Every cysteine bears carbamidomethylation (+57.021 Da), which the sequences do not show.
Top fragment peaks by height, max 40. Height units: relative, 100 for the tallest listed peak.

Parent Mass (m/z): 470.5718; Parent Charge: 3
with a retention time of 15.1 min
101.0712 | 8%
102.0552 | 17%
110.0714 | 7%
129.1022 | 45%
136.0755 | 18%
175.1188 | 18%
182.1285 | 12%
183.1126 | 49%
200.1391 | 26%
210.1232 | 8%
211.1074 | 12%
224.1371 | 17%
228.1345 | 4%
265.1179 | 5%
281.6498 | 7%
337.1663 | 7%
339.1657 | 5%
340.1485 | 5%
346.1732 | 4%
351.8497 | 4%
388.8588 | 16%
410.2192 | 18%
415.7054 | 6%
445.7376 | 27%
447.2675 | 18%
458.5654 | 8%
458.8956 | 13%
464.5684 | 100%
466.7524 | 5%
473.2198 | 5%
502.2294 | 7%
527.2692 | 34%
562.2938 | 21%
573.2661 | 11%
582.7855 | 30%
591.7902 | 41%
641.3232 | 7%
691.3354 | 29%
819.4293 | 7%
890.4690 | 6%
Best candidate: QVEYAKEDGSKR, 99%
Modified residues: none
Elemental formula: C59H96N18O22
Monoisotopic mass: 1408.6947 Da
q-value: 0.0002
Protein's organism: Homo sapiens
Fragment assignments: 464.5684 = precursor-H2O+++ | 591.7902 = y10++ | 527.2692 = y9++ | 582.7855 = y10-H2O++ | 691.3354 = y6 | 445.7376 = y8++ | 200.1391 = a2 | 562.2938 = y5 | 175.1188 = y1 | 136.0755 = Y immonium | 447.2675 = y4 | 410.2192 = y7++ | 224.1371 = y4++ | 102.0552 = E immonium | 211.1074 = b2-NH3 | 573.2661 = b5-H2O | 101.0712 = a1 | 210.1232 = b2-H2O | 819.4293 = y7 | 281.6498 = y5++ | 641.3232 = y11++ | 502.2294 = b4-H2O | 337.1663 = y6-H2O++ | 415.7054 = b7-H2O++ | 890.4690 = y8 | 340.1485 = b3-NH3 | 473.2198 = b8-H2O++ | 339.1657 = b3-H2O | 351.8497 = y9+++ | 228.1345 = b2 | 346.1732 = y6++

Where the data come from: The sample was taken from Homo sapiens. Recorded for this sample: strain: HEK293T; material: cells; genotype: FLAG-KAP1 overexpression. Peptides were generated by digestion with trypsin. The instrument was Q Exactive, and the fragmentation method was HCD.